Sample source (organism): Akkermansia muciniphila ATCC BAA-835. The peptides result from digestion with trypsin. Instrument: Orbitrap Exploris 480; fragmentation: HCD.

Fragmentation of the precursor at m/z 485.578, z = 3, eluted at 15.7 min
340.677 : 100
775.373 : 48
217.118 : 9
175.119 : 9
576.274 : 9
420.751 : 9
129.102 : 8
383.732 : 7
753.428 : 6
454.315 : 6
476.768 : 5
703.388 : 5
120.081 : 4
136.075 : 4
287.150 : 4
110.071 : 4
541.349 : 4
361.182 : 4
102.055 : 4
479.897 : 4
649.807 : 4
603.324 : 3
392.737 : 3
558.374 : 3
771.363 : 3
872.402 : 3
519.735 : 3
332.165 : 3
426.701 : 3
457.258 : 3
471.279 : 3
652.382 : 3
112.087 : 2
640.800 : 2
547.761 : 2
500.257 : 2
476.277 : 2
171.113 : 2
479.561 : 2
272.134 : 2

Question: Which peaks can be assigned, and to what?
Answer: 175.119 is y1 +R; 361.182 is y3 +GE; 340.677 is y5^2+ +YR; 426.701 is y7^2+ +GD; 519.735 is y9^2+ +GE; 603.324 is b5; 775.373 is b7 +GD; 640.800 is b11^2+; 500.257 is y4-NH3; 332.165 is y5-NH3^2+; 287.150 is b2-NH3; 457.258 is b4-NH3; 479.897 is precursor-NH3^3+; 171.113 is internal LG; 102.055 is Imm-E; 112.087 is Imm-R-NH3; 120.081 is Imm-F; 136.075 is Imm-Y

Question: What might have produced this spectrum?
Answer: FRLGEGDYRGER (confidence 99%)

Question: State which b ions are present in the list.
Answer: b5, b7 and b11.